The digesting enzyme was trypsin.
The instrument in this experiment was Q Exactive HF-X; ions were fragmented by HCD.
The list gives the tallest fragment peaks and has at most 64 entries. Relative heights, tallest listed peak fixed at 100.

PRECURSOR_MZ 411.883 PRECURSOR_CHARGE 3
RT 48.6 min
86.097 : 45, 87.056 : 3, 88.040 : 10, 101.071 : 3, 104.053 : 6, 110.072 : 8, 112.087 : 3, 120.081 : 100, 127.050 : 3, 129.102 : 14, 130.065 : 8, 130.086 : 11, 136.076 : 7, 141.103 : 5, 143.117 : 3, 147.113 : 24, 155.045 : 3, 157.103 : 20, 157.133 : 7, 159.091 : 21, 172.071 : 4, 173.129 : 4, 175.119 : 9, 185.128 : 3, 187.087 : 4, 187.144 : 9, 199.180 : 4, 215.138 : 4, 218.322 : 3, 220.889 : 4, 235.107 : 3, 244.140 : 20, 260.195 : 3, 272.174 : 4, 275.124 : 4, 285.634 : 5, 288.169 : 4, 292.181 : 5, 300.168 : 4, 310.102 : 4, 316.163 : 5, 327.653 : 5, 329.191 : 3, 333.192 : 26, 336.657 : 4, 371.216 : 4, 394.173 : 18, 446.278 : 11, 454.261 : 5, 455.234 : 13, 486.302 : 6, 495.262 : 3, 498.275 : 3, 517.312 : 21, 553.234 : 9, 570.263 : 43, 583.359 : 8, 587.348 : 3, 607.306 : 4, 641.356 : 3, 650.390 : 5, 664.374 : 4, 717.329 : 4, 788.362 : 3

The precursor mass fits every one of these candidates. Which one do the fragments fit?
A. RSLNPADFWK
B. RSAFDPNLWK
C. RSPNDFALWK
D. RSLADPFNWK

C, that is, RSPNDFALWK. Counting the matched b and y ions gives 3 for A, 6 for B, 11 for C and 3 for D.

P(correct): 0.99
Explained peaks: y1 147.113, y2 333.192, y3 446.278, y4 517.312, y5 664.374, b2 244.140, b4 455.234, b5 570.263, b5++ 285.634, b6 717.329, b7 788.362, y1-H2O 129.102, y1-NH3 130.086, y2-NH3 316.163, b5-NH3 553.234, internal AL-CO 157.133, internal AL 185.128, internal LW-CO 272.174, internal LW 300.168, imm L/I 86.097, imm N 87.056, imm D 88.040, imm R-NH3 112.087, imm F 120.081, imm W 159.091